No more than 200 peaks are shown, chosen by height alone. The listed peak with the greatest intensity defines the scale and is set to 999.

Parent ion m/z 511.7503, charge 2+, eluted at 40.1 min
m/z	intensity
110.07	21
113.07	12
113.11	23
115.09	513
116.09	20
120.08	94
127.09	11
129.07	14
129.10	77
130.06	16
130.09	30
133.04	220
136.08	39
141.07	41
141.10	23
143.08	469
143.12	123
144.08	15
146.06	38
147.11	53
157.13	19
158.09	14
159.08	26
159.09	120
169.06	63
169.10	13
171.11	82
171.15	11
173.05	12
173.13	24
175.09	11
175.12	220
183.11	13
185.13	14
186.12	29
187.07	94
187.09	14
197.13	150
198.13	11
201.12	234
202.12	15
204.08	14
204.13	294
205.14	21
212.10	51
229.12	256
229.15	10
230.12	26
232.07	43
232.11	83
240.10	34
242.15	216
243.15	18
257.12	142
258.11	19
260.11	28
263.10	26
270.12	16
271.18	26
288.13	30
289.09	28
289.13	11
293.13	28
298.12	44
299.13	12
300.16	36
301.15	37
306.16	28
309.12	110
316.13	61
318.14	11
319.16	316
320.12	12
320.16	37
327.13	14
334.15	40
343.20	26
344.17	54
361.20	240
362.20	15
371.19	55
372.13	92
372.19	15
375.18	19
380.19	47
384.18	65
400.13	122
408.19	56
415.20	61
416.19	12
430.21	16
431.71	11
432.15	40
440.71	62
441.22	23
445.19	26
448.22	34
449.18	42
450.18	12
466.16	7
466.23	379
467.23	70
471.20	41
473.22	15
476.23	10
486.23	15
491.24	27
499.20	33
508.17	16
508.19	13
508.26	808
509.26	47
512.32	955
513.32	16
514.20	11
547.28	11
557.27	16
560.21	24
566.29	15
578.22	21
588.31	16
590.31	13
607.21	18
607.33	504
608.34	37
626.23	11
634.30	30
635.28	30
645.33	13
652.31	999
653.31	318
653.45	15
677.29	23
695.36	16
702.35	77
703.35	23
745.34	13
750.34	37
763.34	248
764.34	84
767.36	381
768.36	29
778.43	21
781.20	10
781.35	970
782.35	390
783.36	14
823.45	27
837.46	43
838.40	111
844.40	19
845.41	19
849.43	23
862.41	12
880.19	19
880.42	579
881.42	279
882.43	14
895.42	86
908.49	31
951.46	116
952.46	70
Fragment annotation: a2 (115.09) | a2 isotope (116.09) | immonium F (120.08) | y1-H2O (129.10) | y1-NH3 (130.09) | b2 (143.08) | int(AV-CO) (143.12) | b2 isotope (144.08) | y1 (147.11) | immonium W (159.09) | int(AV) (171.11) | int(DG) (173.05) | y2-H2O (186.12) | int(VE-CO) (201.12) | int(VE-CO) isotope (202.12) | y2 (204.13) | y2 isotope (205.14) | int(VE) (229.12) | int(VE) isotope (230.12) | b3 (242.15) | b3 isotope (243.15) | int(FD) (263.10) | int(EW-CO) (288.13) | int(EW-CO) isotope (289.13) | int(EW-H2O) (298.12) | int(AVE) (300.16) | y3-H2O (301.15) | int(WF-CO) (306.16) | int(EW) (316.13) | y5-NH3++ (318.14) | y3 (319.16) | int(FDG) (320.12) | y3 isotope (320.16) | int(WF) (334.15) | a4 (343.20) | b4 (371.19) | int(VEW) (415.20) | y7++ (440.71) | y4-H2O (448.22) | int(WFD) (449.18) | int(WFD) isotope (450.18) | y4 (466.23) | y4 isotope (467.23) | y8++ (476.23) | int(AVEW) (486.23) | b5 (557.27) | int(EWFD) (578.22) | y5-H2O (634.30) | y5-NH3 (635.28) | y5 (652.31) | y5 isotope (653.31) | y6-H2O (763.34) | y6-H2O isotope (764.34) | y6 (781.35) | y6 isotope (782.35) | y7-H2O (862.41) | y7 (880.42) | y7 isotope (881.42) | y7 2nd isotope (882.43) | y8 (951.46) | y8 isotope (952.46)
ID: AAVEWFDGK
How sure: 99%
Molecular formula: C48H67N11O14 | Calculated monoisotopic mass: 1021.4869 Da | Explained intensity: 57% | Cleavages seen: 8 of 8 | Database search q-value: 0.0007 | Source protein: RNA-binding protein EWS (EWSR1, Q01844) | Position in protein: 425-433 | Measured neutral mass: 1021.486 Da | Order taken from the database: none
Likely also present: EGAC[Carbamidomethyl]VFWR, 2+, precursor 512.74. Ions: y1 (175.12) | b2 (187.07) | b3 (258.11) | y2 (361.20) | y3 (508.26) | y4 (607.33) | y5 (767.36) | y6 (838.40) | y7 (895.42)

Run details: Sample source (organism): Homo sapiens. The sample: material: colon biopsy tissue; clinical group: severe ulcerative colitis; treatment: none (no infliximab history). Proteins were proteolysed with trypsin. MS/MS on Orbitrap Exploris 480, fragmentation by HCD.